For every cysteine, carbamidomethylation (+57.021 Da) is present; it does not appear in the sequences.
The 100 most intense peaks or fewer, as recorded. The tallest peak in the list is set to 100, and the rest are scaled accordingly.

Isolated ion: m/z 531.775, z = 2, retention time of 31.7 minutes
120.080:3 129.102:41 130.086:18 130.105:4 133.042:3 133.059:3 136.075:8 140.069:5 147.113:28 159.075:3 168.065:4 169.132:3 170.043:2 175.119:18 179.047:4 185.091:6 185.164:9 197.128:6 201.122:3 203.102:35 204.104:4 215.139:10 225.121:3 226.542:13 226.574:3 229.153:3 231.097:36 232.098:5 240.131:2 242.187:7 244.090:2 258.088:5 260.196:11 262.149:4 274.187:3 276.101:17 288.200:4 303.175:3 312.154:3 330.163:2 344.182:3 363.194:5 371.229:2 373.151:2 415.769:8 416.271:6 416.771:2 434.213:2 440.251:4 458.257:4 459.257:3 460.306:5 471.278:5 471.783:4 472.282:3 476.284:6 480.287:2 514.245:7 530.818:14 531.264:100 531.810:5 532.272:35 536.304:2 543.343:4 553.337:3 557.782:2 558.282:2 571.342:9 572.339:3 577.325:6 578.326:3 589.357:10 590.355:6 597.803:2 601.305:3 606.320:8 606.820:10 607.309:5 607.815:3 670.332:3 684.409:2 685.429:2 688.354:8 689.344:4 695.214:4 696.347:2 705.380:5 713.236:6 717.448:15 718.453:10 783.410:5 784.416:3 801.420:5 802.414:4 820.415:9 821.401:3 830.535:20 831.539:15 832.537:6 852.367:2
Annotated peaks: 175.119: y1 | 215.139: a2 | 225.121: b2-H2O | 262.149: y2 | 330.163: a3 | 363.194: y3 | 458.257: y8-H2O²⁺ | 476.284: y4 | 577.325: y5 | 578.326: y5 iso1 | 688.354: y6-NH3 | 705.380: y6 | 820.415: y7
Putative peptide: ELDQTLTSR, 0.90
Modified residues: none
Elemental formula: C43H75N13O18
Bond coverage: 7 of 8
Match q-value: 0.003
Source protein: SPFH/Band 7/PHB domain protein (CBS1_01290, A0ABX5QPZ8)
Residues: 123-131
Taxon: Fervidobacterium changbaicum
Measured neutral mass: 1061.535 Da
Residues the ladder does not order: E1-L2

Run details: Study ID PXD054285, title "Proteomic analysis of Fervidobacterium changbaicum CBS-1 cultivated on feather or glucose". Organism of origin: Fervidobacterium changbaicum. The sample: strain: CBS-1; genome: CP026721. Digestion protease: trypsin. Data acquired on Orbitrap Exploris 480.